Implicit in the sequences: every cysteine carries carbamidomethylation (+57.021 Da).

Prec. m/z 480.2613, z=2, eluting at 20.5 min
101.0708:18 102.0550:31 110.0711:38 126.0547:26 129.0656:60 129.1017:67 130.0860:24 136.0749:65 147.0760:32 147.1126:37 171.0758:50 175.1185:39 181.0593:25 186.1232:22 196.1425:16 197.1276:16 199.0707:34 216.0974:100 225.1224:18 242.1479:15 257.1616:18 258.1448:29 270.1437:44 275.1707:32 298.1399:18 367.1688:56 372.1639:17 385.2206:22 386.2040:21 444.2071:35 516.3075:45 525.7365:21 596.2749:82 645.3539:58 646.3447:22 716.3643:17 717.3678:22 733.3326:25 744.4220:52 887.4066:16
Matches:
#1 TNVELQQK, 0.99
Chemical formula: C40H70N12O15
Intensity explained: 46%
Backbone bonds with an ion: 5 of 7
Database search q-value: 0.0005
Precursor neutral mass: 958.508 Da
Order not fixed by the main ion series: T1-N2, L5-Q6
Peak labels:
* 101.0708 = imm Q
* 102.0550 = imm E
* 129.1017 = y1-H2O
* 130.0860 = y1-NH3
* 147.1126 = y1
* 199.0707 = b2-NH3
* 216.0974 = b2
* 257.1616 = y2-H2O
* 258.1448 = y2-NH3
* 275.1707 = y2
* 298.1399 = b3-NH3
* 385.2206 = y3-H2O
* 386.2040 = y3-NH3
* 444.2071 = b4
* 516.3075 = y4
* 645.3539 = y5
* 744.4220 = y6

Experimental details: The proteins were cleaved with trypsin. The spectra were recorded on Q Exactive HF-X.